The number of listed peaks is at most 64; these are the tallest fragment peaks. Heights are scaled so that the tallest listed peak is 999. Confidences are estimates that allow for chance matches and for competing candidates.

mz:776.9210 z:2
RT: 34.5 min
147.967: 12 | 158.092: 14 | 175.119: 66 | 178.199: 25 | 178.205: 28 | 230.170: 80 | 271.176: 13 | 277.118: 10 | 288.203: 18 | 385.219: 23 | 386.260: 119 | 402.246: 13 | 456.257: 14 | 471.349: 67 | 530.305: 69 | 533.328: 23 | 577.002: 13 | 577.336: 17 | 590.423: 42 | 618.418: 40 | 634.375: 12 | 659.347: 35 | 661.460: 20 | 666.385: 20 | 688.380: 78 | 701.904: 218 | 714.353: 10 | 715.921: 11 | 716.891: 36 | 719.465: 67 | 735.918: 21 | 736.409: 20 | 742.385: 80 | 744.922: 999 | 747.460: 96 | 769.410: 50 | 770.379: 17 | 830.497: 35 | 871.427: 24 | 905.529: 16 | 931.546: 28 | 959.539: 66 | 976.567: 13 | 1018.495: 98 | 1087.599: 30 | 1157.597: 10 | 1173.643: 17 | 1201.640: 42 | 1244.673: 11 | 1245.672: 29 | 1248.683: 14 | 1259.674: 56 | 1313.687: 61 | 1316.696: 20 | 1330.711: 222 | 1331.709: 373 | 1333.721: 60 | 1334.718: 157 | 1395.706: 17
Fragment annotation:
* 158.092 = y1-NH3
* 175.119 = y1
* 230.170 = whole tag
* 271.176 = y2-NH3
* 288.203 = y2
* 385.219 = y3-NH3
* 402.246 = y3
* 471.349 = b2
* 530.305 = y4
* 590.423 = a3
* 618.418 = b3
* 659.347 = y5
* 719.465 = a4
* 742.385 = y6-CH4SO
* 744.922 = parent-CH4SO++
* 747.460 = b4
* 830.497 = b5-CH4SO
* 871.427 = y7-CH4SO
* 959.539 = b6-CH4SO
* 1018.495 = y8-CH4SO
* 1087.599 = b7-CH4SO
* 1201.640 = b8-CH4SO
Interpretation: IK(tmt)FEM(ox)EQNLR
Estimated confidence: 90%
Runners-up: nothing close
Mods: a TMT 6/10/11-plex tag on K2 and oxidation on M5
Calculated mass: 1551.8282 Da
Measured neutral mass: 1551.827 Da
Residues whose order the peaks leave open: I1-K2

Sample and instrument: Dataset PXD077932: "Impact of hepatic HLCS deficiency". Source species: Mus musculus. Sample details: run type: fraction series; material: liver; genotype: Hlcs floxed; time: 24 h fasted; tmt mix: eGFP-injected control and iCre-injected Hlcs liver knockout; fraction: 16. The proteins were cleaved with trypsin. Recorded with HCD fragmentation (instrument: Orbitrap Fusion Lumos).